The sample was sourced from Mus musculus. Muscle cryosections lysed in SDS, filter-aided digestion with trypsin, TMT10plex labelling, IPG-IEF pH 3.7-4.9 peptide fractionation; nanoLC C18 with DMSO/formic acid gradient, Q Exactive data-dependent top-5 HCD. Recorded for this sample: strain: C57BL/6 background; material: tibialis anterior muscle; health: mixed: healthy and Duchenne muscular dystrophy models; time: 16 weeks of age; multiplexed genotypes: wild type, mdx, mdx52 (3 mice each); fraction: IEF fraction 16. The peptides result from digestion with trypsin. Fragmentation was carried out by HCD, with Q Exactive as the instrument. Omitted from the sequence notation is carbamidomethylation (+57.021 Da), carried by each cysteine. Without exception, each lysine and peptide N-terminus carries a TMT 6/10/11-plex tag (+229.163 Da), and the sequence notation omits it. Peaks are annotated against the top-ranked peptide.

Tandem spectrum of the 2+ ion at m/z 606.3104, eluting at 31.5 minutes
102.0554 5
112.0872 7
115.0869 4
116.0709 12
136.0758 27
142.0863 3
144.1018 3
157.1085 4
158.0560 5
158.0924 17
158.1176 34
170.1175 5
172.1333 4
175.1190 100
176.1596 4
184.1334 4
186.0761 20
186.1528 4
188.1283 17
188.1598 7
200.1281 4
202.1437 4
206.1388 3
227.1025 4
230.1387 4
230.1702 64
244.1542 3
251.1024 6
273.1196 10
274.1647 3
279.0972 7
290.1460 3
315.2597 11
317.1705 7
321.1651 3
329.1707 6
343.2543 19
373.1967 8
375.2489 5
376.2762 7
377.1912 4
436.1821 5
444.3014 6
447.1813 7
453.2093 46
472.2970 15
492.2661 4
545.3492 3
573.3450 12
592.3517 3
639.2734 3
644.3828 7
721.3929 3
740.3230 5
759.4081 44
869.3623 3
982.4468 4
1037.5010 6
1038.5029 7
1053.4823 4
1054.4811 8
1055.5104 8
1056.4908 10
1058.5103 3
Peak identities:
175.1190	y1
290.1460	y2
453.2093	y3
639.2734	y5
740.3230	y6
869.3623	y7
343.2543	b1
472.2970	b2
573.3450	b3
644.3828	b4
759.4081	b5
1037.5010	b7
157.1085	y1-H2O
158.0924	y1-NH3
273.1196	y2-NH3
436.1821	y3-NH3
315.2597	a1
444.3014	a2
545.3492	a3
251.1024	internal DY-CO
279.0972	internal DY
102.0554	immonium E
112.0872	immonium R-NH3
136.0758	immonium Y
230.1702	tag ion
1038.5029	b7 13C
Hits:
1. LETADYDR | 99%
Modifications: only the fixed ones
Elemental formula: C49[13C]4H83N12[15N]O19
Calculated mass: 1210.6033 Da
Backbone bonds with an ion: 7 of 7
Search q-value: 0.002
Species: Mus musculus